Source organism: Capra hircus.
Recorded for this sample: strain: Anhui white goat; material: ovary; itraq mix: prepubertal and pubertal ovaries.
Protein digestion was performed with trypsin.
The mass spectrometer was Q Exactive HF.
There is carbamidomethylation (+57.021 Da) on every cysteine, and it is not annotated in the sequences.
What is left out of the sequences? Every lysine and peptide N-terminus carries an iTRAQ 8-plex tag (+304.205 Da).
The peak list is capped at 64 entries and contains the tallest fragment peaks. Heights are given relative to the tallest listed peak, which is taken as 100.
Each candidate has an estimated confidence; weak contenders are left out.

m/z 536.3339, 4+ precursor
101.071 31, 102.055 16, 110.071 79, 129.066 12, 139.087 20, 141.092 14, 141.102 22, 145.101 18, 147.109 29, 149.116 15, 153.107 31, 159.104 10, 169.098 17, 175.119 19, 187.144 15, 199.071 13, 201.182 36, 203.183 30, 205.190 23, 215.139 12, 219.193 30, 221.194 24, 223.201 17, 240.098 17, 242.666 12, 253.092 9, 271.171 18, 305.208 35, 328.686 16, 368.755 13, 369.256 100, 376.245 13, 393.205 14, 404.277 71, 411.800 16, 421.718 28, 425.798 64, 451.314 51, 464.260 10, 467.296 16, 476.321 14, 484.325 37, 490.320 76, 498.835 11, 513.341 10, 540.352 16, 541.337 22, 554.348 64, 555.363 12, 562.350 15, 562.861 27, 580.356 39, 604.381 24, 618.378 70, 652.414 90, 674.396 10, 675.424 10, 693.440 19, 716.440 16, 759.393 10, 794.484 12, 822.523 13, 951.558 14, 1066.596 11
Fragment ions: y1 451.31, y2 580.36, y3 693.44, y4 794.48, b1^2+ 369.26, b2^2+ 425.80, b3^2+ 490.32, b4^2+ 554.35, b5^2+ 618.38, y2-18 562.35, y3-18 675.42, b7-18^2+ 716.44, imm Q 101.07, imm E 102.06, intact tag 305.21
What it could be:
1) KIEQQLTLEK [very strong, 99%]
Modifications: only the fixed ones; Formula: C75[13C]21H168N23[15N]3O27; Calculated monoisotopic mass: 2141.3188 Da; Precursor neutral mass: 2141.306 Da; Order not fixed by the main ion series: none